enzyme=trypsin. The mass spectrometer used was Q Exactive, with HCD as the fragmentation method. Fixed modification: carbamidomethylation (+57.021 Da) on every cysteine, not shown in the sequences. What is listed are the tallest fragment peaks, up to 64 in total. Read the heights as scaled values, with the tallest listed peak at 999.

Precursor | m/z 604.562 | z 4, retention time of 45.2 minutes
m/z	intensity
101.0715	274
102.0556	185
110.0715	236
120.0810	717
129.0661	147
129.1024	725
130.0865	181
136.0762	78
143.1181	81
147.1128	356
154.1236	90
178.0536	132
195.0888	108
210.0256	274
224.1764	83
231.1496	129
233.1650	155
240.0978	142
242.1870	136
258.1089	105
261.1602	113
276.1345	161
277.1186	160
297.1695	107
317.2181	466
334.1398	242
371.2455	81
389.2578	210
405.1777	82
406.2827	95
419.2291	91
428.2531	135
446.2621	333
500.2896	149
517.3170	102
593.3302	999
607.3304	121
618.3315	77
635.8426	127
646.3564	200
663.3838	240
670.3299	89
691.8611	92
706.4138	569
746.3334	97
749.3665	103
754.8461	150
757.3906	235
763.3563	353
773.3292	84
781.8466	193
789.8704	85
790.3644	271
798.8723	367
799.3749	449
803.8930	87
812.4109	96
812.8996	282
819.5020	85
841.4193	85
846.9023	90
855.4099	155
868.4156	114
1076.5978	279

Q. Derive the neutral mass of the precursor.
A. 2414.219 Da, i.e. (m/z − 1.00728) × 4.

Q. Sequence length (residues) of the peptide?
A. The peptide has 21 residues.

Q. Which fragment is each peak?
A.
- 147.11: y1 +K
- 317.22: y3 +GI
- 446.26: y4 +E
- 593.33: y5 +F
- 297.17: y5^2
- 706.41: y6 +L
- 819.50: y7 +L
- 1076.60: y10 +GEA
- 607.33: y11^2 +H
- 635.84: y12^2 +G
- 757.39: y14^2 +NE
- 242.19: b2 +KL
- 389.26: b3 +F
- 517.32: b4 +Q
- 646.36: b5 +E
- 670.33: b11^2
- 763.36: b13^2 +GE
- 798.87: b14^2 +A
- 855.41: b15^2 +L
- 129.10: y1-H2O
- 130.09: y1-NH3
- 428.25: y4-H2O
- 691.86: y13-NH3^2
- 812.41: y15-H2O^2
- 812.90: y15-NH3^2
- 224.18: b2-H2O
- 371.25: b3-H2O
- 500.29: b4-NH3
- 754.85: b13-NH3^2
- 789.87: b14-H2O^2
- 790.36: b14-NH3^2
- 846.90: b15-NH3^2
- 195.09: int GH
- 233.17: int LF-CO
- 240.10: int QE-H2O
- 258.11: int QE
- 261.16: int LF
- 276.13: int FQ
- 277.12: int FE
- 334.14: int FEG
- 405.18: int FQE
- 101.07: Q immonium
- 102.06: E immonium
- 110.07: H immonium
- 120.08: F immonium
- 799.37: b14^2 iso1

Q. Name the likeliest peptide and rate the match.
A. {"KLFQEQQNEGHGEALLFEGIK": "99%"}